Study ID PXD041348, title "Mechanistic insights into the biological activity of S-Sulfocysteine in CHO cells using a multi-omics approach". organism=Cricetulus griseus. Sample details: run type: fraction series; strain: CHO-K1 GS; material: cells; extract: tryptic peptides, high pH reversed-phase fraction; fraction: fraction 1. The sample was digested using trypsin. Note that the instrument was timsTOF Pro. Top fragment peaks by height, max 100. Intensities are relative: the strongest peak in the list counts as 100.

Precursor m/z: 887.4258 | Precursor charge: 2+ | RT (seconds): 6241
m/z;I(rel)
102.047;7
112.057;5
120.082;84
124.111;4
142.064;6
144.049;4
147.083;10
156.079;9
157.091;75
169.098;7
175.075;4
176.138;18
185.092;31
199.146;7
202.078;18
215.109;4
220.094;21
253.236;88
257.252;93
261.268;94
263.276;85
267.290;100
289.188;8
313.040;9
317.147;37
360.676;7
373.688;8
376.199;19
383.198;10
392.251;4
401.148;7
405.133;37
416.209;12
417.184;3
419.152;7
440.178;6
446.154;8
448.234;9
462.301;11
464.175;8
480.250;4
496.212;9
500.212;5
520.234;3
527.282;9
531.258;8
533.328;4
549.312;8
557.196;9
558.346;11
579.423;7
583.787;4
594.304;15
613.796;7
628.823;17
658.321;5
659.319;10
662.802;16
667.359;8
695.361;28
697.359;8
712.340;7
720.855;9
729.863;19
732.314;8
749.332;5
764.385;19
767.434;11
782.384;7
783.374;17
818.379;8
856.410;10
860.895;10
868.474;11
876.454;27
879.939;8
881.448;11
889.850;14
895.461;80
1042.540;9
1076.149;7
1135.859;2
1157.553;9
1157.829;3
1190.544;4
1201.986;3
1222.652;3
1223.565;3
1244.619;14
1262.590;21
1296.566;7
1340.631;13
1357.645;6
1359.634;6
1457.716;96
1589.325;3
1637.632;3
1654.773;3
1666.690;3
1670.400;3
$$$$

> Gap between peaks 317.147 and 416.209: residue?
gap=99.062; residue=valine (V); residue mass=99.068

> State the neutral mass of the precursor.
1772.837 Da, obtained as 2 × (m/z − 1.00728).

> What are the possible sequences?
[TMTpro]-SSDTSIFDSNVPSN
Estimated confidence: 99%

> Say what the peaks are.
120.08 -> imm F | 220.09 -> y2 | 317.15 -> y3 | 392.25 -> b1 | 416.21 -> y4 | 464.18 -> internal FDSN | 594.30 -> b3 | 667.36 -> a4 | 695.36 -> b4 | 732.31 -> y7 | 764.39 -> b5-H2O | 782.38 -> b5 | 895.46 -> b6 | 1042.54 -> b7 | 1157.55 -> b8 | 1244.62 -> b9 | 1340.63 -> b10-H2O | 1457.72 -> b11

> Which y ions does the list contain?
y2, y3, y4 and y7.

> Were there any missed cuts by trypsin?
There are none.

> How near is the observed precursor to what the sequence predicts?
The theoretical value, m/z 887.4267, yields a relative error of -1.1 ppm.

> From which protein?
Zinc finger CCCH domain-containing protein 14 (Zc3h14, A0A8C2M7M1), residues 85 to 98.